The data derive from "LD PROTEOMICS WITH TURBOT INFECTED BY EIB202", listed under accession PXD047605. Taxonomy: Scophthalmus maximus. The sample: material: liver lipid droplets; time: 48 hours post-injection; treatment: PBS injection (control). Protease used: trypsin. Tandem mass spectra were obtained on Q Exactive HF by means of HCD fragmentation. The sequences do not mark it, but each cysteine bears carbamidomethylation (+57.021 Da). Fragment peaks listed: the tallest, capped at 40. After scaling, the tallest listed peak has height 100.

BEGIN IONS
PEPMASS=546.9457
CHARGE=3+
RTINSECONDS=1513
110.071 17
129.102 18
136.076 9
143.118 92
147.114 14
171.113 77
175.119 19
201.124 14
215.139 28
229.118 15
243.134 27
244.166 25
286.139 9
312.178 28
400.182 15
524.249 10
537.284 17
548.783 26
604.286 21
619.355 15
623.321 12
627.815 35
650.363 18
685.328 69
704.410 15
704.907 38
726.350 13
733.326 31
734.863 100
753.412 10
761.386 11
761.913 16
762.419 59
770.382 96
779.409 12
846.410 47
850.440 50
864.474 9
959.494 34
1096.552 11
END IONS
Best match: VAVDGTHLLEYEHR [almost certain]
PTMs: none
Chemical formula: C72H111N21O23
Share of listed intensity explained: 67%
Backbone bonds with an ion: 11 of 13
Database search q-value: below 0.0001
Fragment assignments:
m/z 175.119: y1
m/z 312.178: y2
m/z 604.286: y4
m/z 733.326: y5
m/z 846.410: y6
m/z 959.494: y7
m/z 1096.552: y8
m/z 548.783: y8^2+
m/z 627.815: y10^2+
m/z 685.328: y11^2+
m/z 734.863: y12^2+
m/z 770.382: y13^2+
m/z 171.113: b2
m/z 726.350: y12-NH3^2+
m/z 143.118: a2
m/z 215.139: int(LE-CO)
m/z 243.134: int(LE)
m/z 286.139: int(AVD)
m/z 110.071: H immonium
m/z 136.076: Y immonium